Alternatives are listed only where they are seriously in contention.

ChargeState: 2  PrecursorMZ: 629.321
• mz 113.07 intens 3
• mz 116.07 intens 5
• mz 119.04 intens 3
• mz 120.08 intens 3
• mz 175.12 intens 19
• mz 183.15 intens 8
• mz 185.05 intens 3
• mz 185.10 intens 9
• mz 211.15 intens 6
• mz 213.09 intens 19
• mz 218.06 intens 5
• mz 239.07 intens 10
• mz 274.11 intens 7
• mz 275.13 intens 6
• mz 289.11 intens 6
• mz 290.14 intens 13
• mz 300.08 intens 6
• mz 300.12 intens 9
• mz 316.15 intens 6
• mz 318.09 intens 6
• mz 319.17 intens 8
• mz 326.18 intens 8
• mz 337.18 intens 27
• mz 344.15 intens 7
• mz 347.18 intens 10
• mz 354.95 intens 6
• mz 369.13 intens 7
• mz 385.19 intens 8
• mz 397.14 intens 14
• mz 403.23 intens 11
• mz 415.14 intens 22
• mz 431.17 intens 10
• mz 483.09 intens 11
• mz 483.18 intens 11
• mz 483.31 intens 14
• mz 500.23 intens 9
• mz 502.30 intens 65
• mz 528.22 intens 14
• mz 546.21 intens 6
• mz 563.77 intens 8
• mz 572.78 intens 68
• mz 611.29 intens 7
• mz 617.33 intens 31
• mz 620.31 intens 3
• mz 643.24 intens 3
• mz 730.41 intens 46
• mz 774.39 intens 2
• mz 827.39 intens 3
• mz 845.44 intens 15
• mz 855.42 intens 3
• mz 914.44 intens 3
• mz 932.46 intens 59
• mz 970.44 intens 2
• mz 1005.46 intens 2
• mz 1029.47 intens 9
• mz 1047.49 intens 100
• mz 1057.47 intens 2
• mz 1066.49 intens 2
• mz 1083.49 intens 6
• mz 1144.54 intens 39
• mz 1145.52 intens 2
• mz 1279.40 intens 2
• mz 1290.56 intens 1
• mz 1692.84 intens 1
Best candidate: LPDSDIDVIDR [99%]
PTMs: none | Elemental formula: C53H88N14O21 | Calculated mass: 1256.6248 Da | Intensity explained: 71% | Measured neutral mass: 1256.627 Da | Stretches of unproven order: none
Peak annotations:
175.12	y1
183.15	a2
211.15	b2
213.09	internal-PD
290.14	y2
300.12	internal-PDS
318.09	internal-DSD
326.18	b3
403.23	y3
415.14	internal-PDSD
500.23	a5
502.30	y4
528.22	b5
563.77	y10-H2O^2
572.78	y10^2
617.33	y5
620.31	precursor-H2O^2
730.41	y6
845.44	y7
855.42	b8
914.44	y8-H2O
932.46	y8
1029.47	y9-H2O
1047.49	y9
1144.54	y10

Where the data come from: Sampled organism(s): Arabidopsis thaliana. Protease used: trypsin. The spectra were recorded on TripleTOF 5600.